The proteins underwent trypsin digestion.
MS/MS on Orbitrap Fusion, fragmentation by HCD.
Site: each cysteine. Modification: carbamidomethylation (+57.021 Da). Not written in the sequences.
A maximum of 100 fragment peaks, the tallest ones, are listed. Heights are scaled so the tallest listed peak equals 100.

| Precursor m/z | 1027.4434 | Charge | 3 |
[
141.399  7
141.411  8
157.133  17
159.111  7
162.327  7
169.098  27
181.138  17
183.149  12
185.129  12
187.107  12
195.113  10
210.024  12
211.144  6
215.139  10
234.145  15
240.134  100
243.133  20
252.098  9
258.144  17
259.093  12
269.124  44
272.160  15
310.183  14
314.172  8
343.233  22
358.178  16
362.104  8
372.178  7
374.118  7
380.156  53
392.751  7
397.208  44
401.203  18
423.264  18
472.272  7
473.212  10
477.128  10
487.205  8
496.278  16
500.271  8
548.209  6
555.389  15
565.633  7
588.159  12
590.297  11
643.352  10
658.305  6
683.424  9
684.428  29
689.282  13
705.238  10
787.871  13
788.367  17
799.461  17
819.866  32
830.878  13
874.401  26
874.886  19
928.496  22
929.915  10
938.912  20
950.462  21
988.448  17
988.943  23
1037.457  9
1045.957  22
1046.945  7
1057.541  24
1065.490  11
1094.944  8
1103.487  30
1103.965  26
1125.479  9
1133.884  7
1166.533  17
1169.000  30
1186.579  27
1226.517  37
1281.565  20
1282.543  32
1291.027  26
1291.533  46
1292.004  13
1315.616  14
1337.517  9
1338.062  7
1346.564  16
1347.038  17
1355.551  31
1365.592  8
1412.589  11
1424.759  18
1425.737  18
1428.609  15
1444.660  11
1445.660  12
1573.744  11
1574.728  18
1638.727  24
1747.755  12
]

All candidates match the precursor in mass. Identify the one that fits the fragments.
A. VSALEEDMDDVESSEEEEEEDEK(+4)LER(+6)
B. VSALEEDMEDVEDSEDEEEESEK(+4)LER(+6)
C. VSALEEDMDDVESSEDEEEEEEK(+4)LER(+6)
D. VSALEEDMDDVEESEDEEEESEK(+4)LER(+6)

The answer is VSALEEDMDDVESSEEEEEEDEK(+4)LER(+6), option A. b and y ions with a match: 26 for A, 13 for B, 20 for C and 18 for D.

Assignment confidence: very strong
Explained peaks: 181.138 y1, 310.183 y2, 423.264 y3, 555.389 y4, 684.428 y5, 799.461 y6, 928.496 y7, 1057.541 y8, 1186.579 y9, 1315.616 y10, 658.305 y10²⁺, 1444.660 y11, 830.878 y13²⁺, 1747.755 y14, 874.401 y14²⁺, 938.912 y15²⁺, 988.448 y16²⁺, 1045.957 y17²⁺, 1103.487 y18²⁺, 1169.000 y19²⁺, 1226.517 y20²⁺, 1291.027 y21²⁺, 1355.551 y22²⁺, 187.107 b2, 258.144 b3, 500.271 b5, 929.915 y15-H2O²⁺, 1037.457 y17-NH3²⁺, 1094.944 y18-NH3²⁺, 1346.564 y22-H2O²⁺, 1347.038 y22-NH3²⁺, 169.098 b2-H2O, 240.134 b3-H2O, 159.111 a2, 157.133 int AL-CO, 185.129 int AL, 215.139 int LE-CO, 243.133 int LE, 259.093 int EE, 272.160 int SAL, 314.172 int ALE, 362.104 int DMD, 372.178 int LEE, 374.118 int EED, 401.203 int SALE, 477.128 int DMDD, 487.205 int LEED, 988.943 y16²⁺ M+1, 1291.533 y21²⁺ M+1, 1445.660 y11 M+1